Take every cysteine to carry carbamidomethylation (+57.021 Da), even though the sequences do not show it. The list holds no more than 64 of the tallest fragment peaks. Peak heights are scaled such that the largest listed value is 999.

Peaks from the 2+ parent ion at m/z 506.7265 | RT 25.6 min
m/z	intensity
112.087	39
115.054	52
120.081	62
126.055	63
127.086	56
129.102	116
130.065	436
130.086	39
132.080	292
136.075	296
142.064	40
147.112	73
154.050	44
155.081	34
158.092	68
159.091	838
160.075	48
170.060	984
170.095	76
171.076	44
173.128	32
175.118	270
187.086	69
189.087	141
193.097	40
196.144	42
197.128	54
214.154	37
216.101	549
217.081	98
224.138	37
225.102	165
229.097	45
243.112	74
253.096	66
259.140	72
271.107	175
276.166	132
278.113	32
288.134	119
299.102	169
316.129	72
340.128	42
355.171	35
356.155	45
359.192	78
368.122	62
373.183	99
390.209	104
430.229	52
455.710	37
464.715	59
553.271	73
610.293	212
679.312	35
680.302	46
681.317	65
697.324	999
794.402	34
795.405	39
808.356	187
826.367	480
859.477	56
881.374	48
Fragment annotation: 112.087 = imm R-NH3, 136.075 = imm Y, 158.092 = y_1-NH3, 159.091 = imm W, 175.118 = y_1, 189.087 = internal ES-CO, 217.081 = internal ES, 259.140 = y_2-NH3, 276.166 = y_2, 278.113 = internal YN, 288.134 = a_2, 316.129 = b_2, 373.183 = y_3-NH3, 390.209 = y_3, 553.271 = y_4, 610.293 = y_5, 679.312 = y_6-H2O, 680.302 = y_6-NH3, 697.324 = y_6, 808.356 = y_7-H2O, 826.367 = y_7
Candidate peptides:
- WESGYNTR, 99%
Modifications: none
Chemical formula: C44H61N13O15
Matched intensity: 49%
Bonds covered: 7 of 7
Source protein: Lysozyme C (LYZ, P61626)
Neutral mass: 1011.438 Da
Stretches of unproven order: none

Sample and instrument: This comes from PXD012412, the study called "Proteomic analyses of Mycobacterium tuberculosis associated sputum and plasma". Organisms in this study: Mycobacterium tuberculosis and Homo sapiens. Recorded for this sample: extract: FASP tryptic digest. Digestion protease: trypsin. Fragmentation: HCD; instrument: Q Exactive.